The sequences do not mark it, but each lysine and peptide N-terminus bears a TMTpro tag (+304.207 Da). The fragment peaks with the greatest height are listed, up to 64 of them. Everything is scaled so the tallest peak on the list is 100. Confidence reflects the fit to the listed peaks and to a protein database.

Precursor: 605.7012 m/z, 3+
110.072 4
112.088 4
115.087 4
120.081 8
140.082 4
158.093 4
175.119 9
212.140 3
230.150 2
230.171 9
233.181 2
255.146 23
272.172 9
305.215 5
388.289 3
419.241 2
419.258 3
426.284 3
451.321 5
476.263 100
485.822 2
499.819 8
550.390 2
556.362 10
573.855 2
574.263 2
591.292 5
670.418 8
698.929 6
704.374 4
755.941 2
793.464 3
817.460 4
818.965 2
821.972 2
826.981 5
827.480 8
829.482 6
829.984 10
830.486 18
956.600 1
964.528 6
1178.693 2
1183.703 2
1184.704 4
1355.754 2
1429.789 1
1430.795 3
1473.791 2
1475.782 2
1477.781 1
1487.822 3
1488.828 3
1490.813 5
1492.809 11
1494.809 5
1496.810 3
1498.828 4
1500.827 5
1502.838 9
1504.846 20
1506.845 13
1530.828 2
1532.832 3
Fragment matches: {"112.088": "immonium R-NH3", "120.081": "immonium F", "158.093": "y1-NH3", "175.119": "y1", "255.146": "y2-NH3", "272.172": "y2", "305.215": "cleaved tag", "419.241": "y3", "419.258": "b1", "426.284": "b2++", "476.263": "y4", "499.819": "b3++", "556.362": "b4++", "574.263": "y5-NH3", "591.292": "y5", "670.418": "b6++", "698.929": "b7++", "704.374": "y6", "817.460": "y7", "964.528": "y8"}
ID: NKFLIDGFPR
Confidence in the match: 0.99
Explained intensity: 52% | Bond coverage: 9 of 9 | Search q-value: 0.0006 | Taxon: Mus musculus

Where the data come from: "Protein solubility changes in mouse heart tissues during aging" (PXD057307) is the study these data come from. In terms of species, the sample is from Mus musculus. Tissue fractions run on short SDS gels, in-gel trypsin digestion, 18-plex TMT labeling, pooled, basic pH reverse phase fractionation, nano C18 90 min gradient, Q Exactive HF data-dependent acquisition with HCD. The sample: material: heart tissue; fraction: 40. The peptides result from digestion with trypsin. Tandem mass spectra were obtained on Q Exactive HF by means of HCD fragmentation.